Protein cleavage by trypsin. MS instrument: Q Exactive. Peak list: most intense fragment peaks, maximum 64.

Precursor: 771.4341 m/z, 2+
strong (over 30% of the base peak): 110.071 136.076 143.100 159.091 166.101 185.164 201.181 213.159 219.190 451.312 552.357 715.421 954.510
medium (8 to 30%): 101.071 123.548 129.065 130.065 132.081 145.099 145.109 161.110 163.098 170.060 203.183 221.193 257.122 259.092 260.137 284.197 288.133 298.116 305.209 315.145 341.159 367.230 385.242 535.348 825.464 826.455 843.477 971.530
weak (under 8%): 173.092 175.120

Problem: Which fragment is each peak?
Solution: b2 at 213.16 | imm. W at 159.09 | a2 at 185.16 | y3 at 715.42 | y2 at 552.36 | y1 at 451.31 | imm. Y at 136.08 | y5-NH3 at 954.51 | b3 at 284.20 | int TW-CO at 260.14 | int TW at 288.13 | intact tag at 305.21 | y4-H2O at 825.46 | y5 at 971.53 | y4-NH3 at 826.46 | b4-H2O at 367.23 | y4 at 843.48 | int QQ at 257.12 | b4 at 385.24 | imm. Q at 101.07 | int AT at 173.09

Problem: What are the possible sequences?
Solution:
#1 VLATWQQYTK(itraq8), 0.99

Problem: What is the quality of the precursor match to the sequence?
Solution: Calc. m/z 771.4351, error -1.3 ppm.

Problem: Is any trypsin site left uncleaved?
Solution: The peptide contains none.

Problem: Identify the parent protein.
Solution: Eukaryotic translation initiation factor 2A (X2IYW1), residues 88 to 97.